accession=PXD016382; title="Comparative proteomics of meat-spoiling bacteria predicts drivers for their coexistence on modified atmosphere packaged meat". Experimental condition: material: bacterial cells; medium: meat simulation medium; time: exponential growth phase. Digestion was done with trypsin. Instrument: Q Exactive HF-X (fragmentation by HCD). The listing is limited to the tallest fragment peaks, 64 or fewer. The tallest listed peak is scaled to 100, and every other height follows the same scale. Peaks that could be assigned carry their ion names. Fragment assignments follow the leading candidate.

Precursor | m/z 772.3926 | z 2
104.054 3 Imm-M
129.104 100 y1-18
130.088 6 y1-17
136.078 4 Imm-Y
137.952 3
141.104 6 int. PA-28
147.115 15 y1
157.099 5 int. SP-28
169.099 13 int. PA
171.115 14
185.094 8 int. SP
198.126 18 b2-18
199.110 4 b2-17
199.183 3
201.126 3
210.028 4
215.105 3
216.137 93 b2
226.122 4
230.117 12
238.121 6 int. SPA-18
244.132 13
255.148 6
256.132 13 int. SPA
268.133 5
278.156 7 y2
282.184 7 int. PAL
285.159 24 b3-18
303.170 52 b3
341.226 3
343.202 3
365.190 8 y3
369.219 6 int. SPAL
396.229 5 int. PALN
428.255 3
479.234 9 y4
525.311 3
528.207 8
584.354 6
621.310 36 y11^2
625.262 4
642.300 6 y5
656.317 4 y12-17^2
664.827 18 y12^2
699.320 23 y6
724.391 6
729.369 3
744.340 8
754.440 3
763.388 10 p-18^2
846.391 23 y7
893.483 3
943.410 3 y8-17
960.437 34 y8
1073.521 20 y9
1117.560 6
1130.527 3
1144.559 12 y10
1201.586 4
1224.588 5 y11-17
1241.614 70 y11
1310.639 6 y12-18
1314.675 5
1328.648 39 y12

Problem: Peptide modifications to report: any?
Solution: None to report.

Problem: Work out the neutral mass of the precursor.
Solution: Computed: 1542.771 Da. Method: (m/z − 1.00728) × 2.

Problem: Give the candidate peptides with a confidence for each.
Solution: SKSPALNFGYNSMK, 0.99

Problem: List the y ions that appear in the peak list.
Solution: y1, y2, y3, y4, y5, y6, y7, y8, y9, y10, y11 and y12.

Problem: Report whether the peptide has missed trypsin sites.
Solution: Count: 1. Location: after K2.

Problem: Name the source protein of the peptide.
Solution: Small ribosomal subunit protein uS12 (rpsL, A0AB35G0L6, Leuconostoc gelidum), residues 19 to 32.

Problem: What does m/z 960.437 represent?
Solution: Peak m/z 960.437 -> y8: the last 8 residues (NFGYNSMK), charge 1+.